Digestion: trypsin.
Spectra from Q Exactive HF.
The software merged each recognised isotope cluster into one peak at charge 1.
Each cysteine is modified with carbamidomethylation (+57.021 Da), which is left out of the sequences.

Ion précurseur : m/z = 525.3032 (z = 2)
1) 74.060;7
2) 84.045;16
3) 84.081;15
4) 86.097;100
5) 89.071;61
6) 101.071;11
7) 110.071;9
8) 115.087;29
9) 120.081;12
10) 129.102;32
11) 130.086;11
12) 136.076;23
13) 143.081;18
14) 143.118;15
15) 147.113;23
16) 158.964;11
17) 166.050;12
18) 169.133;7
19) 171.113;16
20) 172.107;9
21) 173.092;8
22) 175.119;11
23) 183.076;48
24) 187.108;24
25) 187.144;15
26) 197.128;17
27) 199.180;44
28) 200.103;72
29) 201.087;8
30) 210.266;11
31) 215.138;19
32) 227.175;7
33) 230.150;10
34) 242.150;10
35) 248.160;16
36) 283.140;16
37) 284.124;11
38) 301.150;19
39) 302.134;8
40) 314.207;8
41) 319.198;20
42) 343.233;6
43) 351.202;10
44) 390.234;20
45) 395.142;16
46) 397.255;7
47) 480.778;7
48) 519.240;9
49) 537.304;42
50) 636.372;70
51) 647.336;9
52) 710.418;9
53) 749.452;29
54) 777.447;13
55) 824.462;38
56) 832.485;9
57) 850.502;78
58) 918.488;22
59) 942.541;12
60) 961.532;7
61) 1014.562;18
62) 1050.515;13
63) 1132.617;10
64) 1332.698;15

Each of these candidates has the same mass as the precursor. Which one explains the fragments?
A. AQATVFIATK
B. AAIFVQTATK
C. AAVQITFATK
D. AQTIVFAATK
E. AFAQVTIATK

D. Matched fragment ions of the b and y series: 6 for A, 4 for B, 5 for C, 10 for D and 3 for E.

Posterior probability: 0.99
Peak annotations: [(147.113, "y1"), (248.160, "y2"), (319.198, "y3"), (390.234, "y4"), (537.304, "y5"), (636.372, "y6"), (749.452, "y7"), (850.502, "y8"), (200.103, "b2"), (301.150, "b3"), (129.102, "y1-H2O"), (130.086, "y1-NH3"), (230.150, "y2-H2O"), (832.485, "y8-H2O"), (961.532, "y9-NH3"), (480.778, "y9-H2O^2"), (183.076, "b2-NH3"), (283.140, "b3-H2O"), (284.124, "b3-NH3"), (172.107, "a2"), (115.087, "int(AA-CO)"), (143.081, "int(AA)"), (173.092, "int(AT)"), (187.144, "int(TI-CO)"), (197.128, "int(TI-H2O)"), (215.138, "int(TI)"), (314.207, "int(TIV)"), (74.060, "T immonium"), (84.045, "Q-NH3 immonium"), (84.081, "K-NH3 immonium"), (86.097, "L/I immonium"), (101.071, "Q immonium"), (120.081, "F immonium")]